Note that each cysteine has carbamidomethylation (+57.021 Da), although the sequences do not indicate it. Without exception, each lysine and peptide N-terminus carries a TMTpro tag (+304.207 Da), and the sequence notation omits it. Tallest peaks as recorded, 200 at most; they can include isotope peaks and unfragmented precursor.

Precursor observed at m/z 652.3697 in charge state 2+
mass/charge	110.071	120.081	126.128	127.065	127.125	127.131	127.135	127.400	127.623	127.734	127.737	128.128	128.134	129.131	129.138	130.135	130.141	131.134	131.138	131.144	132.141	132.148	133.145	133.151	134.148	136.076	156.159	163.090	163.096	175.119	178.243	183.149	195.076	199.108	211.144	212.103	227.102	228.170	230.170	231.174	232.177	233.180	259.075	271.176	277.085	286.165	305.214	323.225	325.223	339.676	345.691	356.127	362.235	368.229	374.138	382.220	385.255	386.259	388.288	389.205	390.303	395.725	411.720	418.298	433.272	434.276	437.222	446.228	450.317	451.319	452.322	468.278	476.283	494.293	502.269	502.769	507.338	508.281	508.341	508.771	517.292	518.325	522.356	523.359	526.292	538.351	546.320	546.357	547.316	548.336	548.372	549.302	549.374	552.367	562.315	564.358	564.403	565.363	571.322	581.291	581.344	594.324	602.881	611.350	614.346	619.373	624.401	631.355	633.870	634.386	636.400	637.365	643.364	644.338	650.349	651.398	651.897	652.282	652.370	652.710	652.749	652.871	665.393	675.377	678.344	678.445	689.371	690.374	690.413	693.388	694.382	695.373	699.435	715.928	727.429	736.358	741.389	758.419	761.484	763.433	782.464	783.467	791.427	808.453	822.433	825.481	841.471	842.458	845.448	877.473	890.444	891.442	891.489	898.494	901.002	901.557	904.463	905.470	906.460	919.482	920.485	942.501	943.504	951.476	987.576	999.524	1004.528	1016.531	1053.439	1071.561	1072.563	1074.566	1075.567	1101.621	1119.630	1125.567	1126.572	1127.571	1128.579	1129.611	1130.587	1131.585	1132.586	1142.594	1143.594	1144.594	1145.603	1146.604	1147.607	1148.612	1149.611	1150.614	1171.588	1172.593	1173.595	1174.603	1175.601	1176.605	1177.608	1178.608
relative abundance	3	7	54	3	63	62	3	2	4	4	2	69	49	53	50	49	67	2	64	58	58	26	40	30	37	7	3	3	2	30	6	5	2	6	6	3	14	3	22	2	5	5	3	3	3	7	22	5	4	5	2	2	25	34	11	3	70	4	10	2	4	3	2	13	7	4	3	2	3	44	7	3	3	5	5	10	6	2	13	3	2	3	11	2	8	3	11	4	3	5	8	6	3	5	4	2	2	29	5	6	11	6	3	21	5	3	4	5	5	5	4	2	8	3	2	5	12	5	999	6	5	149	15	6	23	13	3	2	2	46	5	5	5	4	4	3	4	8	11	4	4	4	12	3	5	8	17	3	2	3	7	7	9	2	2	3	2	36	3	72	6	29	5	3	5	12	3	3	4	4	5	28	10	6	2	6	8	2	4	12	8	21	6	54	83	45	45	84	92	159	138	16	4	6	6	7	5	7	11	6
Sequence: GPSFPEPLR
Est. probability: 98%
Competing matches: -
PTMs: only the fixed ones; Chemical formula: C54[13C]7H95N13[15N]2O16; Calculated monoisotopic mass: 1302.7257 Da; Precursor mass error: -0.6 ppm; Share of listed intensity explained: 60%; Bonds covered: 7 of 8; Protein: Uroporphyrinogen decarboxylase (UROD, P06132); Location: 105-113; Organism: Homo sapiens; Neutral mass: 1302.725 Da; Residues the ladder does not order: P5-E6
Ions assigned:
120.08: Imm-F
126.13: reporter
127.13: reporter
127.13: reporter
127.14: reporter
128.13: reporter
128.13: reporter
129.13: reporter
129.14: reporter
130.14: reporter
130.14: reporter
131.13: reporter
131.14: reporter
131.14: reporter
132.14: reporter
132.15: reporter
133.15: reporter
133.15: reporter
134.15: reporter
175.12: y1
271.18: y2-NH3
305.21: intact tag
362.24: b1
368.23: y3-NH3
385.26: y3
386.26: y3+i
518.33: a3
546.32: b3
594.32: y5-NH3
611.35: y5
643.36: precursor-H2O^2
652.37: precursor^2
652.87: precursor^2+i
665.39: a4
675.38: b4-H2O
693.39: b4
741.39: y6-NH3
758.42: y6
845.45: y7
891.49: a6
919.48: b6
920.49: b6+i
942.50: y8
943.50: y8+i
1016.53: b7
1101.62: a8
1129.61: b8

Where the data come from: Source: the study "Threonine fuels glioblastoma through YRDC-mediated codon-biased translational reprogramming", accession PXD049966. The biological source of the sample is Homo sapiens. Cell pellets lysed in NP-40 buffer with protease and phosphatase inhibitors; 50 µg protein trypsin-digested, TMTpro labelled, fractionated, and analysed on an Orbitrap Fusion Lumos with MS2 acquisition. Recorded for this sample: strain: GSC456; material: glioblastoma stem cells; health: glioblastoma; fraction: 04. For digestion, trypsin was used. Fragmentation was carried out by HCD, with Orbitrap Fusion Lumos as the instrument.